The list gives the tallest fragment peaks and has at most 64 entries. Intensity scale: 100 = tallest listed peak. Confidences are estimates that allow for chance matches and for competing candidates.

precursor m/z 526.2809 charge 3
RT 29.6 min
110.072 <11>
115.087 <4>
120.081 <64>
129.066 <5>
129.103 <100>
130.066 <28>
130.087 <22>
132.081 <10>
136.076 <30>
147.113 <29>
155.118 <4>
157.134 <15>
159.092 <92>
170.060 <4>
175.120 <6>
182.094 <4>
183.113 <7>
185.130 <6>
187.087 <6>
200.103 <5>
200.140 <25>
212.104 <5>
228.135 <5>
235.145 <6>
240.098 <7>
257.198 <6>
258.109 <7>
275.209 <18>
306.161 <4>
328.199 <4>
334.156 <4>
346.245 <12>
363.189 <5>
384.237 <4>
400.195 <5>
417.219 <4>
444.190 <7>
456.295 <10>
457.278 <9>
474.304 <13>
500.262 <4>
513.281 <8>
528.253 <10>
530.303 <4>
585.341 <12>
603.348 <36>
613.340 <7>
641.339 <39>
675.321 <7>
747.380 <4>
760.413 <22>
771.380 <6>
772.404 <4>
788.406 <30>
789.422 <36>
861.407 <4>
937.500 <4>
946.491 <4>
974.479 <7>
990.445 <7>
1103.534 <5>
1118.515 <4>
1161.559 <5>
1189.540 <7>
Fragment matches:
y1 +K: 147.113
y2 +K: 275.209
y3 +A: 346.245
y4 +Q: 474.304
y5 +E: 603.348
y6 +W: 789.422
b2 +IN: 228.135
b3 +R: 384.237
b4 +E: 513.281
b5 +Q: 641.339
b6 +F: 788.406
b7 +W: 974.479
b8 +E: 1103.534
y1-H2O: 129.103
y1-NH3: 130.087
y2-H2O: 257.198
y4-H2O: 456.295
y4-NH3: 457.278
y5-H2O: 585.341
y6-NH3: 772.404
b6-NH3: 771.380
a2: 200.140
a5: 613.340
a6: 760.413
a7: 946.491
internal QA: 200.103
internal EQ-H2O: 240.098
internal EQ: 258.109
internal FW-CO: 306.161
internal QAK: 328.199
internal FW: 334.156
internal NRE: 400.195
internal WEQ: 444.190
internal NREQ: 528.253
Imm-F: 120.081
Imm-W: 159.092
Candidate: INREQFWEQAKK
Estimated probability: 99%
Elemental formula: C71H109N21O20
Explained intensity: 76%
Bonds covered: 10 of 11
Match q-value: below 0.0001
Organism: Homo sapiens
Stretches of unproven order: I1-N2

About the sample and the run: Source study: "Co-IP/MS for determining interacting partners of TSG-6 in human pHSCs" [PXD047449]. Source organism: Homo sapiens. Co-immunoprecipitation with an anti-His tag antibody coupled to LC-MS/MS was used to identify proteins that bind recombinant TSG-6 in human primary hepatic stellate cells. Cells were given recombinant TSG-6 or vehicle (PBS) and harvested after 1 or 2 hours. Experimental condition: material: primary hepatic stellate cells; treatment: vehicle (PBS); time: 1 h; extract: anti-His tag co-immunoprecipitation. The protease here was trypsin. The instrument in this experiment was Orbitrap Fusion; ions were fragmented by HCD.